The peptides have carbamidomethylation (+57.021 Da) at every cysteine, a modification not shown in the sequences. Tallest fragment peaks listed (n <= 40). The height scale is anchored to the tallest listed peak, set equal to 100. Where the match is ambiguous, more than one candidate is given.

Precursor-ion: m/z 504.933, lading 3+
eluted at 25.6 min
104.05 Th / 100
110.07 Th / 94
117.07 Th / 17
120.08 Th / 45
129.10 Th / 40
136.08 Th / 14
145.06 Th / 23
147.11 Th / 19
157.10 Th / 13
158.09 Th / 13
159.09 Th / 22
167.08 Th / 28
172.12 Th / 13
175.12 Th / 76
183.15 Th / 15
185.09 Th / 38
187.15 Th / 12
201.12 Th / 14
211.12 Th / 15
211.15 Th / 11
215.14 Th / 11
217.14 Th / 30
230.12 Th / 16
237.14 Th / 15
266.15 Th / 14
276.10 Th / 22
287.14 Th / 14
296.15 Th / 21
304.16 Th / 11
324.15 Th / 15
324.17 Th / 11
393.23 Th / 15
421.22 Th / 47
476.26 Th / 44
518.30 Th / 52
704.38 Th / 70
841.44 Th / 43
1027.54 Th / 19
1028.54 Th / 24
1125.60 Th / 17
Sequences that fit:
* SGMLPSVHWTIER, confident
PTMs: none
Matched intensity: 73%
Backbone bonds with an ion: 8 of 12
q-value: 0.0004
From protein: Succinate dehydrogenase flavoprotein subunit 4 SDH4 (CSKR_102019, A0A8T1MXC2)
Taxon: Clonorchis sinensis
Observed mass: 1511.777 Da
Residues whose order the peaks leave open: S1-G2, L4-P5, S6-V7, T10-I11
What each peak is: 104.05 imm(M); 110.07 imm(H); 117.07 a_2; 145.06 b_2; 157.10 internal PS-CO; 158.09 y_1-NH3; 159.09 imm(W); 167.08 internal PS-H2O; 175.12 y_1; 183.15 internal LP-CO; 185.09 internal PS; 187.15 internal TI-CO; 211.15 internal LP; 215.14 internal TI; 237.14 internal VH; 276.10 b_3; 287.14 y_2-NH3; 296.15 internal HW-CO; 304.16 y_2; 324.15 internal HW; 421.22 y_6^2; 518.30 y_4; 704.38 y_5; 841.44 y_6; 1027.54 y_8; 1028.54 y_8 iso1

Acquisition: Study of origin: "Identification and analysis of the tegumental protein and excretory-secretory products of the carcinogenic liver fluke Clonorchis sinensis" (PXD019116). Species listed for the study: Rattus norvegicus and Clonorchis sinensis. The sample: time: adult stage. The proteins underwent trypsin digestion. The instrument was LTQ Orbitrap Elite.